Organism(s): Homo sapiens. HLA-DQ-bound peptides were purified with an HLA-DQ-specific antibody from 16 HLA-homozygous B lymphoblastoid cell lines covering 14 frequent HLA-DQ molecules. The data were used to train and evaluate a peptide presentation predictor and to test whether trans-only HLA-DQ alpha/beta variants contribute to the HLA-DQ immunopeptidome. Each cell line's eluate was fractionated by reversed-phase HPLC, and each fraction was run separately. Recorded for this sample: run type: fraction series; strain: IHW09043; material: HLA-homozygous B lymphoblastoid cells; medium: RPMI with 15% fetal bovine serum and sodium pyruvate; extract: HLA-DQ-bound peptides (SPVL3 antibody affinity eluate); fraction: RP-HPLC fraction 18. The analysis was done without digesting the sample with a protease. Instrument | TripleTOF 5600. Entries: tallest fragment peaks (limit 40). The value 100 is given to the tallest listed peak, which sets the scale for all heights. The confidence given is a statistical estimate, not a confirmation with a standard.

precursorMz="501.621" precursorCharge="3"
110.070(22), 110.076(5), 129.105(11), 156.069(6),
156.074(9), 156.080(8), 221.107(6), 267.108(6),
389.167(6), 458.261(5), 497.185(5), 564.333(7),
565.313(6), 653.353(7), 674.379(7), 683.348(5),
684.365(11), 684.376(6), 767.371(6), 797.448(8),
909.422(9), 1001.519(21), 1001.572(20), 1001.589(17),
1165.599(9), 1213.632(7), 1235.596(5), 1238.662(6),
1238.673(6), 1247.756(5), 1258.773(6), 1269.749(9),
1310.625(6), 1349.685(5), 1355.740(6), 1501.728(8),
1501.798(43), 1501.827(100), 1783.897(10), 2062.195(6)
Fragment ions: y1 +H = 156.07; y6 = 684.37; y7 +L = 797.45; b6 = 564.33; b14++ = 674.38; y2-H2O = 267.11; y5-H2O = 565.31; H immonium = 110.07
Possible sequences:
#1 HGAKVAAALTKAVEH (90%)
Modifications: none; Molecular formula: C66H111N21O19; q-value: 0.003; Species: Bos taurus